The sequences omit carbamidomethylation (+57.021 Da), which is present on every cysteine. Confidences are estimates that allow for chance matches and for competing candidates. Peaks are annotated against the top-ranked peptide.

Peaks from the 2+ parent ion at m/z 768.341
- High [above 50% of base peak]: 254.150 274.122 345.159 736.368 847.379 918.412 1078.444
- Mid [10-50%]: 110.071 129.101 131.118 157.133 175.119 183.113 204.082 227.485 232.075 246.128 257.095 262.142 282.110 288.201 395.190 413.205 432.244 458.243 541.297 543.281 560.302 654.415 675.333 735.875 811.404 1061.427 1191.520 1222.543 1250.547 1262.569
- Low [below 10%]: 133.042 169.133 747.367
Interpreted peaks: 262.142 (y2), 432.244 (y4), 560.302 (y5), 675.333 (y6), 847.379 (y8), 918.412 (y9), 1078.444 (y10), 1191.520 (y11), 1262.569 (y12), 274.122 (b2), 345.159 (b3), 458.243 (b4), 129.101 (y1-H2O), 543.281 (y5-NH3), 1061.427 (y10-NH3), 246.128 (a2), 204.082 (internal CA-CO), 232.075 (internal CA), 133.042 (immonium C(cam))
Best candidate: LCALCAGDDQGLDK [firm, 99%]
Molecular formula: C61H102N18O24S2
Monoisotopic mass: 1534.6756 Da
Share of listed intensity explained: 60%
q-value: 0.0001
Measured neutral mass: 1534.667 Da
Order not fixed by the main ion series: L1-C2, G7-D8, G11-L12, D13-K14

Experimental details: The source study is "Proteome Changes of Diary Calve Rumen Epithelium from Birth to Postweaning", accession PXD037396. The material is from Bos taurus. Sample conditions: strain: Holstein; material: rumen epithelium. Protease used: trypsin. Which instrument and fragmentation? Q Exactive HF and HCD.